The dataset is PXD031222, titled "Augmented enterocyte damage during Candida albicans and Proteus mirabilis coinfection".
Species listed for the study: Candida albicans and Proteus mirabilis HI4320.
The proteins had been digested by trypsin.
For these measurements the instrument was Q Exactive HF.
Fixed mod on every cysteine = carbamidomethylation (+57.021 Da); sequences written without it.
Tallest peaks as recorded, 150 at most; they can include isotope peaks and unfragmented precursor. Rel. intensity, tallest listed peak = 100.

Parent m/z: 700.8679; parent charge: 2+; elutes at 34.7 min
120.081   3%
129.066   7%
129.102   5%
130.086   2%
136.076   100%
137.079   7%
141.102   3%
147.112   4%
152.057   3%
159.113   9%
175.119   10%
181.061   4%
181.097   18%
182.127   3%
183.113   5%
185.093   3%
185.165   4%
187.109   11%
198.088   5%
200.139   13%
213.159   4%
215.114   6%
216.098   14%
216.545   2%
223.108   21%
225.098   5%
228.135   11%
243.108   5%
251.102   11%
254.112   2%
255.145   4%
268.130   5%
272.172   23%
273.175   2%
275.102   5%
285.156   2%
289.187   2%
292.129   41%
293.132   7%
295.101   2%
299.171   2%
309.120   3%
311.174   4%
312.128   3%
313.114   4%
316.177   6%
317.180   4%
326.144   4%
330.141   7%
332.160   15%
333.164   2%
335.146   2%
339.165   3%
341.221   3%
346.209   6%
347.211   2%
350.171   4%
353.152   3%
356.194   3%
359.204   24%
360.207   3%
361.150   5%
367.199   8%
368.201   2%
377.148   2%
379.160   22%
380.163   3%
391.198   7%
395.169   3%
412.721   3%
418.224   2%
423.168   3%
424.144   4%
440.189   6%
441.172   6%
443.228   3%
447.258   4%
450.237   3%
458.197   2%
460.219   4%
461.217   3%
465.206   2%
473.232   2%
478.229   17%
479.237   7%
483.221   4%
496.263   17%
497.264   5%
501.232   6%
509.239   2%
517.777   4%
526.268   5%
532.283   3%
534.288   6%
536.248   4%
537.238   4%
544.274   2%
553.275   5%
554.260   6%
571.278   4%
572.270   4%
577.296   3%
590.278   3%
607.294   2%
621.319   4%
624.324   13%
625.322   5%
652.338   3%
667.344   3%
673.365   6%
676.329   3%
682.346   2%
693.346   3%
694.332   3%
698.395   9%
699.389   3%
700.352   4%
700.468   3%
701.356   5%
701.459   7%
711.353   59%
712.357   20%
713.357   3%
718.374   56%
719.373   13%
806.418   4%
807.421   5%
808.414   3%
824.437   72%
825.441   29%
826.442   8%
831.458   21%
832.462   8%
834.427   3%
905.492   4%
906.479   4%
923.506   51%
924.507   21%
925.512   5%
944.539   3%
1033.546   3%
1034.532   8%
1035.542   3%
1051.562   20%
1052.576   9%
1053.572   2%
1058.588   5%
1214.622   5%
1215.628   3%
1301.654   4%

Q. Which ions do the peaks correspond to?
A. {"175.119": "y1", "272.172": "y2", "359.204": "y3", "496.263": "y4", "624.324": "y5", "711.353": "y6", "824.437": "y7", "412.721": "y7(2+)", "923.506": "y8", "1051.562": "y9", "1214.622": "y10", "1301.654": "y11", "187.109": "b2", "350.171": "b3", "478.229": "b4", "577.296": "b5", "255.145": "y2-NH3", "607.294": "y5-NH3", "693.346": "y6-H2O", "694.332": "y6-NH3", "806.418": "y7-H2O", "905.492": "y8-H2O", "906.479": "y8-NH3", "1033.546": "y9-H2O", "1034.532": "y9-NH3", "517.777": "y9-NH3(2+)", "332.160": "b3-H2O", "460.219": "b4-H2O", "159.113": "a2", "450.237": "a4", "185.093": "internal SP", "185.165": "internal VL-CO", "200.139": "internal QV-CO", "213.159": "internal VL", "223.108": "internal SY-CO", "225.098": "internal HS", "228.135": "internal QV", "251.102": "internal SY", "292.129": "internal YQ", "361.150": "internal SYQ-H2O", "379.160": "internal SYQ", "391.198": "internal YQV", "440.189": "internal SQHS", "136.076": "Imm-Y", "137.079": "Imm-Y isotope", "273.175": "y2 isotope", "293.132": "internal YQ isotope", "333.164": "b3-H2O isotope", "360.207": "y3 isotope", "380.163": "internal SYQ isotope", "479.237": "b4 isotope", "497.264": "y4 isotope", "625.322": "y5 isotope", "712.357": "y6 isotope", "713.357": "y6 2nd isotope", "825.441": "y7 isotope", "826.442": "y7 2nd isotope", "924.507": "y8 isotope", "925.512": "y8 2nd isotope", "1035.542": "y9-NH3 isotope", "1215.628": "y10 isotope"}

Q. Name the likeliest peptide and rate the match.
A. VSYQVLSQHSPR [0.99]
Probably co-isolated: GASQNIIPSSTGAAK/2 at m/z 701.37, with b2 129.066, y1 147.112, b3 216.098, y3 289.187, y4 346.209, y5 447.258, b5 458.197, y6 534.288, y7 621.319, y8 718.374, y9 831.458, y10 944.539, y11 1058.588